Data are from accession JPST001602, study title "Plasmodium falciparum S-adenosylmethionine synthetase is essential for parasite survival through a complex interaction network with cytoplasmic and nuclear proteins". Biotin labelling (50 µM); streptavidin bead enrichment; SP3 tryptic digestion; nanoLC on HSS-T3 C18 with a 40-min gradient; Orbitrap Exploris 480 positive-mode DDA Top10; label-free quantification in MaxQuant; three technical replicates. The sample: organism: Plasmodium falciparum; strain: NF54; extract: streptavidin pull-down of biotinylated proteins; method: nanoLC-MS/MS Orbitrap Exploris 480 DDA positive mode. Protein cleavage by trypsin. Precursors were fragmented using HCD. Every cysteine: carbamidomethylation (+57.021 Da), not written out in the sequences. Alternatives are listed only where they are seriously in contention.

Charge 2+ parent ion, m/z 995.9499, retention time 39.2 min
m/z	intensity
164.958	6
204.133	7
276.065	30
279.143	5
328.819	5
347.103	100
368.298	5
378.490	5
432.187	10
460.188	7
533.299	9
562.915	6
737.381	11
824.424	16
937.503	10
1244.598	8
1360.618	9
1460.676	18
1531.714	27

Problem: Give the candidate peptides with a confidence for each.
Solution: CDAIATDCFLSGFTDIGK (99%)

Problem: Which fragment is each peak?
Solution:
- b3, 347.103
- b2, 276.065
- y14, 1531.714
- y13, 1460.676
- y8, 824.424
- y7, 737.381
- y9, 937.503
- y5, 533.299
- y11, 1244.598
- y2, 204.133
- b4, 460.188

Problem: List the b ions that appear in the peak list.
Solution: b2, b3 and b4.

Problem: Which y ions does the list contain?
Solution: y2, y5, y7, y8, y9, y11, y13 and y14.

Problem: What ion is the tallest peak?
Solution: You are looking at b3 at m/z 347.103, which corresponds to the first 3 residues (CDA), charge 1+.

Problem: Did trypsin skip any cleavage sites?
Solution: None.